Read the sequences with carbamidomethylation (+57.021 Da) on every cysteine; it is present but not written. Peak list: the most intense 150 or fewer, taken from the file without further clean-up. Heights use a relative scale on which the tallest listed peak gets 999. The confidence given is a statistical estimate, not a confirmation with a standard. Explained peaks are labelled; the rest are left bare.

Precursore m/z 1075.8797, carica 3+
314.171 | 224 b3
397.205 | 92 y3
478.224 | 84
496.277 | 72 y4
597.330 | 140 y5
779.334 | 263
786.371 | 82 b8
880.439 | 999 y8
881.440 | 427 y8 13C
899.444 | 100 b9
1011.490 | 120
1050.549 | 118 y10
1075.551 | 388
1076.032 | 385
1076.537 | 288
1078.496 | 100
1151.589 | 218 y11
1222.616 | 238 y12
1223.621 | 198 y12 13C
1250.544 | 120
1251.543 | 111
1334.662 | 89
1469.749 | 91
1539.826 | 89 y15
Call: LAEASAQDLITWSDGKAFVATGIPADTVSYK [90%]
Chemical formula: C145H225N35O48
Theoretical neutral mass: 3224.6241 Da
Cleavages seen: 11 of 30
Source protein: Malolactic enzyme (IGS65_008360, A0AAX1K1Q5)
Location: 407-437
Protein's organism: Streptococcus mutans
Neutral mass: 3224.617 Da

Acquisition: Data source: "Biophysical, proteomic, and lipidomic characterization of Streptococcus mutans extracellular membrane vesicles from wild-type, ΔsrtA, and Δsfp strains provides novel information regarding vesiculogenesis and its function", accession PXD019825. Derived from Streptococcus mutans serotype C. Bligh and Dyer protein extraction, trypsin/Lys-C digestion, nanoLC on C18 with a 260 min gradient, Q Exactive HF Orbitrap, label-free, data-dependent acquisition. The sample: material: cytoplasmic membrane; medium: Terleckyj defined medium; genotype: srtA deletion. Digestion enzyme: trypsin. Instrument = Q Exactive HF.